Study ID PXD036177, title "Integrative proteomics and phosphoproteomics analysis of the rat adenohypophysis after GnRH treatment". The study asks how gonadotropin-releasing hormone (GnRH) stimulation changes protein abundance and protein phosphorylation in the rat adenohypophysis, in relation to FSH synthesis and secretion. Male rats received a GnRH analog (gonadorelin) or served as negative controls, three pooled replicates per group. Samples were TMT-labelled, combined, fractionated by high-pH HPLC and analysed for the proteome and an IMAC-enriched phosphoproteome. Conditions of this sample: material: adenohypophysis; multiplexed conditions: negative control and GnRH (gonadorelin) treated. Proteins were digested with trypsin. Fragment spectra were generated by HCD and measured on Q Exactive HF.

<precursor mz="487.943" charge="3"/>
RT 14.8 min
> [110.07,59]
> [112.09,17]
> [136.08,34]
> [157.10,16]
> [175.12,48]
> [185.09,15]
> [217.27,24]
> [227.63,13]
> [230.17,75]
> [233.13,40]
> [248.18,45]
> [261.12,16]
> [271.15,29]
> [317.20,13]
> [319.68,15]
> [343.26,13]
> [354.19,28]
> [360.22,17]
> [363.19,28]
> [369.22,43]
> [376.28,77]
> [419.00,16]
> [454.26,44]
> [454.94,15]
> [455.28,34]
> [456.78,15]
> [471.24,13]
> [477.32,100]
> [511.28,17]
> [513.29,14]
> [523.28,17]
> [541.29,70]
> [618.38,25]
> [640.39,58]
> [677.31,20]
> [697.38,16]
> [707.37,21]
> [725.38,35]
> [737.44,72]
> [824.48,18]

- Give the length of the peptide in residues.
  9 amino acid residues.

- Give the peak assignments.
  y1 +K[+229.1629]	376.28
y2 +T	477.32
y3 +Y	640.39
y4 +P	737.44
y4++	369.22
y5 +S	824.48
b1 +[+229.1629]-S	317.20
b2 +H	454.26
b2++	227.63
b3 +S	541.29
b3++	271.15
b4++ +P	319.68
b5 +S	725.38
b5++	363.19
y4-H2O++	360.22
b3-H2O	523.28
b5-H2O	707.37
b5-H2O++	354.19
a3	513.29
a5	697.38
internal SP-CO	157.10
internal SP	185.09
internal PY-CO	233.13
internal PY	261.12
immonium H	110.07
immonium Y	136.08
whole tag	230.17

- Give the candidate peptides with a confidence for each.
  [+229.1629]-SHSPSPYTK[+229.1629], firm, 99%

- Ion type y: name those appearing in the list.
  y1, y2, y3, y4 and y5.

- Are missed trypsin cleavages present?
  There are none.